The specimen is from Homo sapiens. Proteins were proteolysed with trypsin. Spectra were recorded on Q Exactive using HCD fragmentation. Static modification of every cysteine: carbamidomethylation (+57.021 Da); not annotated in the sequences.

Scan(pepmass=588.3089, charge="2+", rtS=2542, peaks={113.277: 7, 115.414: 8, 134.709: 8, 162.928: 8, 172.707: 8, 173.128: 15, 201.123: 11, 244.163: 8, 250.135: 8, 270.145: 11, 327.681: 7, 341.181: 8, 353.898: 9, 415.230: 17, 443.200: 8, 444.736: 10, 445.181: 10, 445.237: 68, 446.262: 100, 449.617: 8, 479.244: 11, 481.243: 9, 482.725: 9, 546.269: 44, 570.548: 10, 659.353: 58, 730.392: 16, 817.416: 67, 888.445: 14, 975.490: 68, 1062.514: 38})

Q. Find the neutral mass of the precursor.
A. The expression (m/z − 1.00728) × 2 evaluates to 1174.603 Da.

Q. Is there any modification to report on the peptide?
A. Nope.

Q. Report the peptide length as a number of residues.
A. 12 residues long.

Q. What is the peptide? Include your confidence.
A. LSSASAIMGNPK
Estimated confidence: 0.99
Could also be: none in contention

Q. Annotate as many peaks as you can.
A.
m/z 173.128: a2
m/z 201.123: b2
m/z 244.163: y2
m/z 270.145: b3-H2O
m/z 341.181: b4-H2O
m/z 415.230: y4
m/z 444.736: y9++
m/z 479.244: y10-H2O++
m/z 546.269: y5
m/z 659.353: y6
m/z 730.392: y7
m/z 817.416: y8
m/z 888.445: y9
m/z 975.490: y10
m/z 1062.514: y11

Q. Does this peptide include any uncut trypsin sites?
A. No, none.

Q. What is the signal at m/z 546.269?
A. The peak at m/z 546.269 belongs to y5, i.e. the last 5 residues (MGNPK), charge 1+.

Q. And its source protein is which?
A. Hemoglobin subunit gamma-2 (HBG2, P69892), residues 49 to 60 (shared; other genes: 1).